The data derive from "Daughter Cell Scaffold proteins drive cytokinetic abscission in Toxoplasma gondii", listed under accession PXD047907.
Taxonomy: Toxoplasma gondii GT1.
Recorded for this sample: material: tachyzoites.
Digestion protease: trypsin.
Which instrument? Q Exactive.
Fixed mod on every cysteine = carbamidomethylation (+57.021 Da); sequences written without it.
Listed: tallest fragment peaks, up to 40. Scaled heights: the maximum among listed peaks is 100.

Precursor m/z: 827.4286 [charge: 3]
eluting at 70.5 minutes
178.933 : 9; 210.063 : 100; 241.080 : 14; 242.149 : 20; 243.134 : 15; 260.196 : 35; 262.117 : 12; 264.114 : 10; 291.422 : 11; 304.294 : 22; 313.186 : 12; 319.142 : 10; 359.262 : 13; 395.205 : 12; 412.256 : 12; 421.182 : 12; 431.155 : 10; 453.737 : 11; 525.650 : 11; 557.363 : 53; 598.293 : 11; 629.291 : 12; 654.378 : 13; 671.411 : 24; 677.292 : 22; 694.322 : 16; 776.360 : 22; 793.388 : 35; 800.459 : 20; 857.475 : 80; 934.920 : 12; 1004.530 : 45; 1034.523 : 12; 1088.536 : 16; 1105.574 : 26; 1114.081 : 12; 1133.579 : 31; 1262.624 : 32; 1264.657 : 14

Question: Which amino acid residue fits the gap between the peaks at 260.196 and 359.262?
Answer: That is a gap of 99.066, so it matches valine (V) (residue mass 99.068).

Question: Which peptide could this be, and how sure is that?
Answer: {"FNGFEVVLQAIEEFGENPTVIK": 0.99}

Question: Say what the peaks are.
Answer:
int. LQ: 242.15
int. IE: 243.13
y2: 260.20
b2: 262.12
int. LQA: 313.19
b3: 319.14
y3: 359.26
int. VLQA: 412.26
y5: 557.36
y6-NH3: 654.38
y6: 671.41
b6-NH3: 677.29
b6: 694.32
b7-NH3: 776.36
b7: 793.39
y7: 800.46
y8: 857.48
y9: 1004.53
b9: 1034.52
b10-NH3: 1088.54
b10: 1105.57
y10: 1133.58
y11: 1262.62